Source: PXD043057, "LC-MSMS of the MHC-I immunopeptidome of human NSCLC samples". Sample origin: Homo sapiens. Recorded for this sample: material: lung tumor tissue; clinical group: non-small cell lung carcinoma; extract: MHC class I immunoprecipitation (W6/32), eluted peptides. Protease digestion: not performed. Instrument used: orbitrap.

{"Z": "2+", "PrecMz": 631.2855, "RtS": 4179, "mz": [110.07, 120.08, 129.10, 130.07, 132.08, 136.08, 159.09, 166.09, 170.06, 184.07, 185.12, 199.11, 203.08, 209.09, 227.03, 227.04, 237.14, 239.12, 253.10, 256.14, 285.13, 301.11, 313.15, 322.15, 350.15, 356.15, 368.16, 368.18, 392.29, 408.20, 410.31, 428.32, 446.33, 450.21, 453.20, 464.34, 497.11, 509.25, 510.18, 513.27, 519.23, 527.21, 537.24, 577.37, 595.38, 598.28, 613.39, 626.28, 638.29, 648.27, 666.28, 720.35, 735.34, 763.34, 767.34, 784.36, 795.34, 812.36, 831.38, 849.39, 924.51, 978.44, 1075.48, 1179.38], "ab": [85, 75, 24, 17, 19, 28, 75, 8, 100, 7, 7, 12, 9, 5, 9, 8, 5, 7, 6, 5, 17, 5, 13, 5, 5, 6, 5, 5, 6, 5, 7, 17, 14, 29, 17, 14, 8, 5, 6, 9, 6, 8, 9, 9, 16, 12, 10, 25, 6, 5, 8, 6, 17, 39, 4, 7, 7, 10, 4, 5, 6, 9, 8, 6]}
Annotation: 166.09 = y1, 313.15 = y2, 450.21 = y3, 720.35 = y6, 849.39 = y7, 978.44 = y8, 1075.48 = y9, 812.36 = b7, 831.38 = y7-H2O, 795.34 = b7-NH3, 256.14 = a2, 784.36 = a7, 301.11 = int. EGN, 356.15 = int. PEE, 408.20 = int. GNVH, 527.21 = int. PEEGN, 626.28 = int. PEEGNV, 110.07 = immonium H, 120.08 = immonium F, 159.09 = immonium W
Proposed peptide: WPEEGNVHFF - 99%
Elemental formula: C61H76N14O16
Calculated mass: 1260.5564 Da
Intensity explained: 42%
Protein's organism: Homo sapiens
Neutral mass: 1260.556 Da
Stretches of unproven order: G5-V7